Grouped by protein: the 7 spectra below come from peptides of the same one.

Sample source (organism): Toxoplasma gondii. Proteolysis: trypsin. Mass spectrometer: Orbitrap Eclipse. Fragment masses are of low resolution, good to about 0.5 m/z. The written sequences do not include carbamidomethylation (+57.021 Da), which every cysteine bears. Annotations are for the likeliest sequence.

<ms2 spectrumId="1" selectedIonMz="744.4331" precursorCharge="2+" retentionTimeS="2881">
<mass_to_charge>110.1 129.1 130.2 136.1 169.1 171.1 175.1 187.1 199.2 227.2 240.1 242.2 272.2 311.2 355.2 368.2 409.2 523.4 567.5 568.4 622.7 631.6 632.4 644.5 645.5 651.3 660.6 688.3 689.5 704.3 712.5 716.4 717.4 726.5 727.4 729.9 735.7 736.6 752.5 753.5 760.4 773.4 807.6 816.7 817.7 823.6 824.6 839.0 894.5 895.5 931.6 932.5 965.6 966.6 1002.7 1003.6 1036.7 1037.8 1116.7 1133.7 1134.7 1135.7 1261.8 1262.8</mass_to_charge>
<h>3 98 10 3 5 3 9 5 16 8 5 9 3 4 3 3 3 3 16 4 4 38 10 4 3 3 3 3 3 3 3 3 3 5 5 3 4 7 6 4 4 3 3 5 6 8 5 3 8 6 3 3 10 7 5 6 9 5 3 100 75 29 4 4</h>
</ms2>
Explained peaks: y(1) (175.1), y(3) (409.2), y(5) (651.3), y(6) (752.5), y(7) (823.6), y(8) (894.5), y(9) (965.6), y(10) (1036.7), y(11) (1133.7), y(11)++ (567.5), y(12) (1261.8), y(12)++ (631.6), b(2) (227.2), b(3) (355.2), b(5) (523.4), b(8) (736.6), a(2) (199.2), Imm-Y (136.1), y(7) M+1 (824.6), y(8) M+1 (895.5), y(9) M+1 (966.6), y(10) M+1 (1037.8), y(11) M+1 (1134.7)
Best match: LLKPAAAATLEAYR
Match confidence: 99%

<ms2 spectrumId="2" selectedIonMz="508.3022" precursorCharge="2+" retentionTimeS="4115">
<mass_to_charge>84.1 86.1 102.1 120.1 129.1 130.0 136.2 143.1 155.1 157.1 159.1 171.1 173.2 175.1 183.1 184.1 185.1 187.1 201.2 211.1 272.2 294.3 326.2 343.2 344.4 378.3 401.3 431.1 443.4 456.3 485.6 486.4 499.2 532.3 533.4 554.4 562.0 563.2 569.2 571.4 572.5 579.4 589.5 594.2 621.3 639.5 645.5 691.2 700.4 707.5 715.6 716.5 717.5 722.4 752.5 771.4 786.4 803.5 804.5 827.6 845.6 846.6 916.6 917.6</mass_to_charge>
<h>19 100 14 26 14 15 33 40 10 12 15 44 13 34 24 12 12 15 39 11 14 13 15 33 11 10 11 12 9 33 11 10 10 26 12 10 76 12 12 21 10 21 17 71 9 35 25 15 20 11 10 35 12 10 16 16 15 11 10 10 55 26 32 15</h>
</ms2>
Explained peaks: y(1) (175.1), y(3) (401.3), y(4) (532.3), y(5) (645.5), y(6) (716.5), y(7) (845.6), y(8) (916.6), b(2) (171.1), y(1)-H2O (157.1), y(7)-H2O (827.6), a(2) (143.1), a(3) (272.2), precursor-H2O++ (499.2), Imm-L/I (86.1), y(6) M+1 (717.5), y(7) M+1 (846.6), y(8) M+1 (917.6)
Best match: VAEALMLLR
Match confidence: 99%

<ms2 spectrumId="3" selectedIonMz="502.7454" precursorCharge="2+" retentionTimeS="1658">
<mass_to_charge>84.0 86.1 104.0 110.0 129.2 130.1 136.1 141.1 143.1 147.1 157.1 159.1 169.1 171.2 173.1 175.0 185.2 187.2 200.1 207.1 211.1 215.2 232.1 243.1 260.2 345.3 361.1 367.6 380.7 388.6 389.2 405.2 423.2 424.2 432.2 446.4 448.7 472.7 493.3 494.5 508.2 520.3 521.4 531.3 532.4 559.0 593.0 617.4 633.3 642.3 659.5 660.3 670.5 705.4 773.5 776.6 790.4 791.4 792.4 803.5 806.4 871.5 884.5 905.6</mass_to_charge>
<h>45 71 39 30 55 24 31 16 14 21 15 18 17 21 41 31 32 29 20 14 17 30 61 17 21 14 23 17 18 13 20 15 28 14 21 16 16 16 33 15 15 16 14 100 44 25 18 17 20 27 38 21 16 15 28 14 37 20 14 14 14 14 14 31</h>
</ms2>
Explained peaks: y(1) (175.0), y(2) (232.1), y(3) (361.1), y(5) (531.3), y(6) (659.5), y(7) (790.4), y(8) (905.6), b(2) (215.2), b(7) (773.5), y(1)-H2O (157.1), a(2) (187.2), precursor-H2O++ (493.3), Imm-L/I (86.1), Imm-M (104.0), y(5) M+1 (532.4), y(6) M+1 (660.3), y(7) M+1 (791.4)
Best match: VDMQGIEGR
Match confidence: 99%

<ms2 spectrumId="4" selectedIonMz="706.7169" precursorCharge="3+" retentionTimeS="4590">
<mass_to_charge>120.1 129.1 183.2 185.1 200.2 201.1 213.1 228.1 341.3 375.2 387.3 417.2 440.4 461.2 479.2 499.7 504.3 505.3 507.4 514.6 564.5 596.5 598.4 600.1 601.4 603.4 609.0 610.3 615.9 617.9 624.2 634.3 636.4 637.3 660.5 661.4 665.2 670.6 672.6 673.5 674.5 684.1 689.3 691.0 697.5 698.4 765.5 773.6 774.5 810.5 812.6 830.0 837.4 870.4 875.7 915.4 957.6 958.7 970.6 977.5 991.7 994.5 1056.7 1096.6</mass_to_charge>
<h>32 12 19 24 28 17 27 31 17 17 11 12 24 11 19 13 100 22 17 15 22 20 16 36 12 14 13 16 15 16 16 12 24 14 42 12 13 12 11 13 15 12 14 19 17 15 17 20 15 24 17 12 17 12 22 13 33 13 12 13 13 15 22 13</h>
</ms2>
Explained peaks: y(4) (504.3), y(5) (603.4), y(6) (660.5), y(7) (773.6), y(7)++ (387.3), y(9) (991.7), b(7) (810.5), b(8) (957.6), b(9) (1056.7), b(10)++ (564.5), b(11)++ (600.1), b(12)++ (673.5), Imm-F (120.1), y(4) M+1 (505.3), y(6) M+1 (661.4), b(8) M+1 (958.7)
Best match: LVDKPEQFVAAM(+15.99)LGVPLM(+15.99)K
Match confidence: 99%

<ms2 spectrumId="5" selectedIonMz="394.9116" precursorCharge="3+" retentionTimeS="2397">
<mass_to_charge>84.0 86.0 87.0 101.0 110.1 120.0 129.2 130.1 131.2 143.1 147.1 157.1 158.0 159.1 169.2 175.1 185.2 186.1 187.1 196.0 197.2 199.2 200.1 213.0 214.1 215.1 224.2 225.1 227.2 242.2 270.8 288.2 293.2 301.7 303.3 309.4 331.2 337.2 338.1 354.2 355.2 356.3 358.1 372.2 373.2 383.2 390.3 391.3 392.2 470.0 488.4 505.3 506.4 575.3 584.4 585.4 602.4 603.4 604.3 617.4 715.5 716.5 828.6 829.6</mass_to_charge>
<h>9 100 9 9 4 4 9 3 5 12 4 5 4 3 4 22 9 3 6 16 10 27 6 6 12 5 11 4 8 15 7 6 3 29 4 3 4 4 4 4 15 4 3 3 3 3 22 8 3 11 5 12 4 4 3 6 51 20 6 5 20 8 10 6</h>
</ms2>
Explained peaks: y(1) (175.1), y(2) (303.3), y(3) (390.3), y(4) (505.3), y(5) (602.4), y(5)++ (301.7), y(6) (715.5), y(7) (828.6), b(2) (227.2), b(3) (355.2), y(3)-H2O (372.2), y(5)-NH3 (585.4), y(8)-H2O++ (470.0), b(3)-H2O (337.2), a(2) (199.2), Imm-L/I (86.0), b(3) M+1 (356.3), y(3) M+1 (391.3), y(4) M+1 (506.4), y(5) M+1 (603.4), y(6) M+1 (716.5), y(7) M+1 (829.6)
Best match: IIQLLPDSKR
Match confidence: 98%

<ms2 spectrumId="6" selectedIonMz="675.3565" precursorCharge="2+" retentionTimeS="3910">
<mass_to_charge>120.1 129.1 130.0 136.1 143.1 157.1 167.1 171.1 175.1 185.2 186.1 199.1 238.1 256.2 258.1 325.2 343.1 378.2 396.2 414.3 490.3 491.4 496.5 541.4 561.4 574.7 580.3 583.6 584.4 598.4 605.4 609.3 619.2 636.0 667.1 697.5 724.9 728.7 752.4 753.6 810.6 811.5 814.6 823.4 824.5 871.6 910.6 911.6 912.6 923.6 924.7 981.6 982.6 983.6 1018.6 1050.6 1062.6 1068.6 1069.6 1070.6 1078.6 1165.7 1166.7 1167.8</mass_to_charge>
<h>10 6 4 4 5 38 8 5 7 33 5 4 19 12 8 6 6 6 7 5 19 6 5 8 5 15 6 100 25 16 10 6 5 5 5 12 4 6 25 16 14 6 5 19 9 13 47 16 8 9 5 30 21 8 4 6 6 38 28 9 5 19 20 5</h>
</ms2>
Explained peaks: y(1) (175.1), y(4) (490.3), y(5) (605.4), y(6) (752.4), y(7) (823.4), y(8) (910.6), y(9) (981.6), y(10) (1068.6), y(11) (1165.7), y(11)++ (583.6), b(2) (185.2), b(7) (598.4), y(2)-H2O (258.1), y(10)-H2O (1050.6), b(2)-H2O (167.1), b(7)-H2O (580.3), a(2) (157.1), Imm-F (120.1), y(7) M+1 (824.5), y(8) M+1 (911.6), y(9) M+1 (982.6), y(10) M+1 (1069.6)
Best match: ALPSASAFDLTTR
Match confidence: 99%

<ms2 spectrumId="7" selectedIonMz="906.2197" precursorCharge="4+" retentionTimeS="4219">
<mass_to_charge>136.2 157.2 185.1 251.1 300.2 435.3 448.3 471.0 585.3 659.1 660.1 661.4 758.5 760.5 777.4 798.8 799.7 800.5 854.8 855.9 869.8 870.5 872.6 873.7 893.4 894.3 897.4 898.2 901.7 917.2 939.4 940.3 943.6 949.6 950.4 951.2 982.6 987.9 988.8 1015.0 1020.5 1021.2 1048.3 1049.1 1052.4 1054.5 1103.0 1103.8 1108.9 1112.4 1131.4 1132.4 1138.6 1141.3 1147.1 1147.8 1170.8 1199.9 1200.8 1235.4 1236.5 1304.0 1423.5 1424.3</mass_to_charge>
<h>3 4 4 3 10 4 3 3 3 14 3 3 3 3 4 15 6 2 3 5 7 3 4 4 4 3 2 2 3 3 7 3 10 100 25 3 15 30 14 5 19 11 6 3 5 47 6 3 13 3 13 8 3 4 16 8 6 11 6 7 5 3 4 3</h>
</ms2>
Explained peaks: y(8)++ (471.0), y(15)++ (798.8), y(19)++ (987.9), y(19)+++ (659.1), y(22)++ (1131.4), y(23)++ (1199.9), y(24)++ (1235.4), y(25)++ (1304.0), y(28)++ (1423.5), y(28)+++ (949.6), y(29)+++ (982.6), y(30)+++ (1020.5), y(33)+++ (1147.1), b(2) (185.1), b(3) (300.2), b(7) (777.4), b(17)++ (873.7), a(4) (435.3), y(28)-H2O+++ or y(28)-NH3+++ (943.6), Imm-Y (136.2)
Best match: LADYTNVPAAHAHGTEPPALPFAPGADRNPAILTR
Match confidence: 99%

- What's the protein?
  Formin FRM1 (FRM1, S8F5G6).